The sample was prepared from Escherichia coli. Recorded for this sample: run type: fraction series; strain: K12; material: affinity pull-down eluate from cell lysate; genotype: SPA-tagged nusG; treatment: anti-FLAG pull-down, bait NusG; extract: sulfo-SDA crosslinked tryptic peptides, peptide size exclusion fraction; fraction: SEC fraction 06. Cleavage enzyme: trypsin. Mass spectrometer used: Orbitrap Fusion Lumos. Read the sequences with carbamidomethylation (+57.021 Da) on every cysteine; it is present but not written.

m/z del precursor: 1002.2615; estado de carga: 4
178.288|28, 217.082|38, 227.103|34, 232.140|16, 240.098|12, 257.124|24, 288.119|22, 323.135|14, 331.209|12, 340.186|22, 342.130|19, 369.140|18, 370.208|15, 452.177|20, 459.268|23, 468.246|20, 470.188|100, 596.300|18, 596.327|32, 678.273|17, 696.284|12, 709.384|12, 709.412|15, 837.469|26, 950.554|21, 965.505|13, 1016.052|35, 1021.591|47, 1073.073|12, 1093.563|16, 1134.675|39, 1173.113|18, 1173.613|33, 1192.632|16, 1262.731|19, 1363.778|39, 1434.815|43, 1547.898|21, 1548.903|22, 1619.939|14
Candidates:
1. [Gln->pyro-Glu]-QAADTPEIQQLQQQVAENPEDAALATQLALQLHQVGR	0.99
Formula: C171H277N51O60 | Species: Escherichia coli
Peak annotations:
| m/z | ion |
|---|---|
| 470.188 | b5 |
| 1021.591 | y9 |
| 1434.815 | y13 |
| 1134.675 | y10 |
| 1363.778 | y12 |
| 217.082 | int DT |
| 1016.052 | y19²⁺ |
| 227.103 | int PE |
| 1173.613 | y22²⁺ M+1 |
| 596.327 | y5 |
| 837.469 | y7 |
| 257.124 | int QQ |
| 459.268 | y4 |
| 340.186 | int PEI |
| 288.119 | int ADT |
| 1548.903 | y14 M+1 |
| 950.554 | y8 |
| 1547.898 | y14 |
| 468.246 | int PEIQ |
| 452.177 | b5-H2O |
| 342.130 | int PED |
| 1262.731 | y11 |
| 596.300 | int PEIQQ |
| 369.140 | b4 |
| 1173.113 | y22²⁺ |
| 678.273 | b7-H2O |
| 232.140 | y2 |
| 709.412 | y6 |
| 370.208 | int IQQ |
| 696.284 | b7 |
| 1073.073 | y20²⁺ |
| 331.209 | y3 |
| 709.384 | int PEIQQL |